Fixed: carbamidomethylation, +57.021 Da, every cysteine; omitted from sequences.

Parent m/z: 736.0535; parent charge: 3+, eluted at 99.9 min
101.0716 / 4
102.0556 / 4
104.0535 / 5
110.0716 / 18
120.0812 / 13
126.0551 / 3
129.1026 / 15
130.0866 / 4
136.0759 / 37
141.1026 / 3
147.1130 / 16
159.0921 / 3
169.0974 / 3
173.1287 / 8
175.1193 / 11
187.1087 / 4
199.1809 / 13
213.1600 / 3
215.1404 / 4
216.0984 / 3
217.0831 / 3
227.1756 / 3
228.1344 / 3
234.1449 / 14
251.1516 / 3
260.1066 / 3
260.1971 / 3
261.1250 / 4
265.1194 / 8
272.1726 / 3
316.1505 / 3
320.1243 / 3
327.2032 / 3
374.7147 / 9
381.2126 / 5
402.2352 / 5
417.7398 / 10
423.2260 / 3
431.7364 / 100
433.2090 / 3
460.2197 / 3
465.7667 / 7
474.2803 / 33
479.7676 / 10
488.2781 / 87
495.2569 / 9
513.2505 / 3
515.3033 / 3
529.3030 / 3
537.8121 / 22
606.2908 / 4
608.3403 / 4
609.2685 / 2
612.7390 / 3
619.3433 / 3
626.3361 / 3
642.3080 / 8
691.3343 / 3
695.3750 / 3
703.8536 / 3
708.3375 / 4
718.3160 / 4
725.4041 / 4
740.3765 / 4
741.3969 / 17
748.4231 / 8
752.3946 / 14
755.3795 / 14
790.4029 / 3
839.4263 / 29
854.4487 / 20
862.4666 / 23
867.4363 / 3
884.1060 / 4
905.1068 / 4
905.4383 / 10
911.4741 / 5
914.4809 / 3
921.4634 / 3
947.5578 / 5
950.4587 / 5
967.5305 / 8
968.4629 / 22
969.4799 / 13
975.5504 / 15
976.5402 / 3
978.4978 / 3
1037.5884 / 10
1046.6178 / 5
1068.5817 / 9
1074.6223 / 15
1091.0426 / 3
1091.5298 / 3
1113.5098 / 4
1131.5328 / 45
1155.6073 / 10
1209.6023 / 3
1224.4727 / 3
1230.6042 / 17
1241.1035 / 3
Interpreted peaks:
431.7364  b7²⁺
488.2781  b8²⁺
1131.5328  y10
136.0759  Y immonium
839.4263  y8
862.4666  b7
968.4629  y9
537.8121  b9²⁺
110.0716  H immonium
1230.6042  y11
147.1130  y1
129.1026  y1-H2O
1074.6223  b9
975.5504  b8
752.3946  y7
234.1449  y2
120.0812  F immonium
479.7676  b8-NH3²⁺
495.2569  y4
374.7147  b6²⁺
748.4231  b6
947.5578  a8
950.4587  y9-H2O
381.2126  y3
1046.6178  a9
101.0716  Q immonium
130.0866  y1-NH3
608.3403  y5
102.0556  E immonium
327.2032  internal NLV
619.3433  b10²⁺
217.0831  internal ES
529.3030  b9-NH3²⁺
423.2260  b7-NH3²⁺
251.1516  b2
790.4029  b14-H2O²⁺
228.1344  internal NL
695.3750  y6
213.1600  internal LV
Rank 1: HLRVNQNLVYESGSLNFSK picked at isotope +1 (high, 90%)
PTMs: none; Chemical formula: C97H153N29O30; Calculated mass: 2204.1338 Da; Bonds covered: 14 of 18; Precursor neutral mass: 2205.139 Da (M+1 peak)

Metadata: In terms of species, the sample is from Homo sapiens. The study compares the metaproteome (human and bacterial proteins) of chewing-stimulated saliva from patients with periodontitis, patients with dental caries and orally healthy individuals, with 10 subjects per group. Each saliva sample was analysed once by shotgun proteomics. Sample details: material: stimulated saliva; extract: LysC and trypsin digest; method: nano-LC C18 reversed phase, Q Exactive HF, top12 DDA HCD. The digest was prepared with trypsin. Ions fragmented via HCD.